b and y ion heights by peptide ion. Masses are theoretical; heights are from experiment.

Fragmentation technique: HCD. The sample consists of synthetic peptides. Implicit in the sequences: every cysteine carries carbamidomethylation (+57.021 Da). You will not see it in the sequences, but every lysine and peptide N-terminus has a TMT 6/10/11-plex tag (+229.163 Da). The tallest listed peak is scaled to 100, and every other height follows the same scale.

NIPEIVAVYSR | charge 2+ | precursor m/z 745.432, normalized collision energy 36
175.119	12	y1
262.151	3	y2
344.213	68	b1
425.214	4	y3
457.297	46	b2
524.283	2	y4
595.320	5	y5
683.393	13	b4
694.388	5	y6
796.477	18	b5
807.472	9	y7
895.545	7	b6
936.515	5	y8
966.582	16	b7
1033.568	100	y9
1065.651	9	b8
1146.652	13	y10
1228.714	1	b9
1315.746	3	b10

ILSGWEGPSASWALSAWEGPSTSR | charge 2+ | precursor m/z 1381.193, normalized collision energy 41
175.119	15	y1
262.151	5	y2
343.254	100	b1
363.199	4	y3
456.338	47	b2
543.370	33	b3
547.283	10	y5
600.392	45	b4
604.305	63	y6
733.348	10	y7
786.471	19	b5
915.514	26	b6
919.427	8	y8
972.535	10	b7
990.464	6	y9
1077.496	9	y10
1156.620	4	b9
1190.580	4	y11
1227.657	4	b10
1261.617	7	y12
1846.872	3	y18

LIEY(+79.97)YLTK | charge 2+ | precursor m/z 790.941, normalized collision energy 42
343.254	100	b1
376.276	49	y1
456.338	39	b2
477.323	41	y2
585.381	42	b3
590.407	21	y3
753.471	12	y4
828.411	19	b4
991.474	12	b5
996.500	3	y5
1104.558	4	b6
1125.543	3	y6
1205.606	1	b7
1238.627	4	y7

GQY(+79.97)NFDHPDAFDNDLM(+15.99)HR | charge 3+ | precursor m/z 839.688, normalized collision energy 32
175.119	33	y1
287.192	4	b1
312.178	10	y2
415.250	7	b2
459.213	3	y3
567.753	5	y9^2+
586.242	77	b7^2+
625.267	3	y10^2+
634.769	5	b8^2+
658.280	5	b3
673.793	44	y11^2+
687.324	3	y5
692.282	54	b9^2+
727.801	21	b10^2+
742.323	18	y12^2+
772.323	16	b4
801.367	31	y6
858.848	20	b12^2+
915.870	4	b13^2+
916.394	15	y7
919.391	12	b5
973.383	19	b14^2+
1029.925	3	b15^2+
1034.418	100	b6
1063.463	13	y8
1134.500	14	y9
1171.477	33	b7
1171.972	3	b17^2+
1249.527	7	y10
1346.579	29	y11

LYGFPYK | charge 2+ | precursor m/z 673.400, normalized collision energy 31
343.254	58	b1
376.276	25	y1
506.318	30	b2
539.339	4	y2
563.339	25	b3
636.392	100	y3
710.407	63	b4
783.460	16	y4
807.460	1	b5
840.482	36	y5
970.524	9	b6
1003.545	61	y6